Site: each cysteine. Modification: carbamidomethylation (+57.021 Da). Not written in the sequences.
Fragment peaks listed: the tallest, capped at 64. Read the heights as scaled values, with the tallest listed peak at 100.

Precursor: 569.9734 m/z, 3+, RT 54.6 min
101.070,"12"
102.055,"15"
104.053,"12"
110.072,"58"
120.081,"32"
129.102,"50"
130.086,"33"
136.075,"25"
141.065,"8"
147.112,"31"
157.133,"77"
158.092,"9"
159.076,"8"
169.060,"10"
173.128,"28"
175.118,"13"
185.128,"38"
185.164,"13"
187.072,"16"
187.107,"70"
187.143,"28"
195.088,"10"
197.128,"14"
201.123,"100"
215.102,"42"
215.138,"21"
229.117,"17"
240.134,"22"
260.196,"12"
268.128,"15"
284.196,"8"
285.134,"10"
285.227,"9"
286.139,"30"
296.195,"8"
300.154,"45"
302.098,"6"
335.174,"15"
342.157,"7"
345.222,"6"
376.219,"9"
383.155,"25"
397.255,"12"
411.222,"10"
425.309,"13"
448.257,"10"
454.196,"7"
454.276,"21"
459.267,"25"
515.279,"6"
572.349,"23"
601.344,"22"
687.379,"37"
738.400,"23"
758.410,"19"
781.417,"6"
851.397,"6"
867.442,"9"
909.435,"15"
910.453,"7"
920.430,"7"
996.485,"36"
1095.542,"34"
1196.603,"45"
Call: LADVLTVEEHFGHLK
Reliability: 99%
Formula: C78H122N20O23
Backbone bonds with an ion: 11 of 14
Specificity: one end was not made by the enzyme
Order not shown by the fragments: L1-A2, V4-L5, T6-V7
Fragment assignments:
a2: 157.133
immonium H: 110.072
y1-H2O: 129.102
b3: 300.154
y10: 1196.603
b2: 185.128
y8: 996.485
y1-NH3: 130.086
immonium F: 120.081
y1: 147.112
internal-ADV: 286.139
y6: 738.400
y5: 601.344
y4: 454.276
immonium E: 102.055
y2: 260.196
y3: 397.255
y7: 867.442
internal-HFG: 342.157

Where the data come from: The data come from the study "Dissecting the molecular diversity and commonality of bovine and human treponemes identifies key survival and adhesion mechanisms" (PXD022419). Sample conditions: material: cell pellet. Enzymatic digestion was performed using trypsin. Instrument | Q Exactive.